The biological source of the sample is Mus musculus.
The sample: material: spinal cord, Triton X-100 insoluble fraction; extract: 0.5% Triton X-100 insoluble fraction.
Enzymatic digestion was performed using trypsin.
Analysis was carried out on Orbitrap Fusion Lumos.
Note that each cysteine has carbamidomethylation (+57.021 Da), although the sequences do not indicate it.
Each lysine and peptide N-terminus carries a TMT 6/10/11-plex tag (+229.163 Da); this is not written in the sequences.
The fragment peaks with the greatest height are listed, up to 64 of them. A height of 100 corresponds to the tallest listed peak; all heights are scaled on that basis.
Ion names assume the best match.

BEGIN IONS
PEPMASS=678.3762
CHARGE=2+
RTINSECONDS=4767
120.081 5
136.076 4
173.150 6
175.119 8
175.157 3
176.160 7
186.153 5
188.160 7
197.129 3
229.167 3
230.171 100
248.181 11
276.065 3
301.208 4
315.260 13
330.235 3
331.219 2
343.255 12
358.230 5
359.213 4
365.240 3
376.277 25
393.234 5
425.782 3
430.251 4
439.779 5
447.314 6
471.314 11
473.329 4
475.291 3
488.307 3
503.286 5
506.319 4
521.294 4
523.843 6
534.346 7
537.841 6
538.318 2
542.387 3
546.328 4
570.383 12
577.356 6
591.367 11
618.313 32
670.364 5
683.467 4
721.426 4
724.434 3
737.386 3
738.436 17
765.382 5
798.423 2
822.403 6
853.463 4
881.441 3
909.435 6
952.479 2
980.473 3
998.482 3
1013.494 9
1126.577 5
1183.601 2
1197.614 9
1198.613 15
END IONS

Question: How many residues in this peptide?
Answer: 8 residues long.

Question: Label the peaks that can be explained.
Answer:
376.277 → y1+ +K
447.314 → y2+ +A
534.346 → y3+ +S
591.367 → y4+ +G
738.436 → y5+ +F
853.463 → y6+ +D
1013.494 → y7+ +C
343.255 → b1+ +L
503.286 → b2+ +C
618.313 → b3+ +D
765.382 → b4+ +F
822.403 → b5+ +G
909.435 → b6+ +S
980.473 → b7+ +A
315.260 → a1+
475.291 → a2+
737.386 → a4+
881.441 → a6+
952.479 → a7+
120.081 → imm(F)
230.171 → tag ion

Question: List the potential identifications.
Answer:
- LCDFGSAK, 0.99

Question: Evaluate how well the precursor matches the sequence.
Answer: Expected m/z 678.3733; deviation +4.3 ppm.

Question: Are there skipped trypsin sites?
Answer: The peptide contains none.

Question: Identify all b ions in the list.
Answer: b1, b2, b3, b4, b5, b6 and b7.

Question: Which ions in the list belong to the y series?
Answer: y1, y2, y3, y4, y5, y6 and y7.